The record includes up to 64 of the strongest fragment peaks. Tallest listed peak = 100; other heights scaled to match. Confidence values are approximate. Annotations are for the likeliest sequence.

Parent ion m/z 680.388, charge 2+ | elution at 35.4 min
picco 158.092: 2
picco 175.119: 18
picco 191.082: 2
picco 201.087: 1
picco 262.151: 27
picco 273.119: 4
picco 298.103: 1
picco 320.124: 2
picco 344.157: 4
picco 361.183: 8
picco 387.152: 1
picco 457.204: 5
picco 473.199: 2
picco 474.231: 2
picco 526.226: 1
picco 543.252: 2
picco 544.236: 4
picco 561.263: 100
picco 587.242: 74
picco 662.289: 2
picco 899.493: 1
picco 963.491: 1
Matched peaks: 158.092: y1-NH3 | 175.119: y1 | 899.493: y8-CH4SO | 963.491: y8
Peptide call: VIK(+56.03)GDSVK(+56.03)VM(+15.99)R - unlikely, 30%

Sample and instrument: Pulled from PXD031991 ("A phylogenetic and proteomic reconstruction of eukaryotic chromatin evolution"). Comparative proteomics of histones and chromatin proteins across eukaryotes and archaea, to map histone post-translational modifications and reconstruct chromatin evolution. Histones were acid-extracted from diverse species and analysed by LC-MS/MS; this deposit holds a single run from Acanthamoeba castellanii. Sample conditions: organism: Acanthamoeba castellanii; extract: acid-extracted histones. Protease: trypsin. The instrument was Orbitrap Fusion Lumos, and the fragmentation method was HCD.